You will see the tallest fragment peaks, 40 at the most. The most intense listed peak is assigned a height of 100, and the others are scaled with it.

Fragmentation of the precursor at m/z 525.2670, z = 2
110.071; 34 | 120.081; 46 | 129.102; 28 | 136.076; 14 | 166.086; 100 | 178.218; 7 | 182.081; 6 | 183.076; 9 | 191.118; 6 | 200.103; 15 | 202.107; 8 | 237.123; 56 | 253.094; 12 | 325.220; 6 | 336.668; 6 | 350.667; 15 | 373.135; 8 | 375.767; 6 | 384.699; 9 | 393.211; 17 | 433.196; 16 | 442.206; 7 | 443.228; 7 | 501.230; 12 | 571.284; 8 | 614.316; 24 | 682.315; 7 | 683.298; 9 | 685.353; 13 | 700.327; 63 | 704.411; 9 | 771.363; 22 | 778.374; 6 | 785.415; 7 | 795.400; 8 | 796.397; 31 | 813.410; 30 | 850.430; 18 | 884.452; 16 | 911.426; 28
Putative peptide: AQKDQEIAF
Reliability: near certain
Elemental formula: C46H72N12O16 | Precursor error: +0.5 ppm | Intensity explained: 58% | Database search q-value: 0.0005 | Precursor neutral mass: 1048.519 Da | Residues the ladder does not order: A1-Q2, K3-D4
Marked peaks: 166.086 y1 | 700.327 b6 | 237.123 y2 | 120.081 imm. F | 813.410 b7 | 850.430 y7 | 884.452 b8 | 200.103 b2 | 350.667 b6^2 | 501.230 int. KDQE | 683.298 b6-17 | 183.076 b2-17 | 571.284 b5 | 373.135 int. DQE | 795.400 b7-18 | 443.228 b4 | 682.315 b6-18 | 785.415 a7

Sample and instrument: Taxonomy: Homo sapiens. The sample: extract: HLA-I bound peptides (immunoprecipitation). No enzymatic digestion preceded the measurement of these peptides. The instrument in this experiment was Orbitrap Fusion Lumos; ions were fragmented by HCD.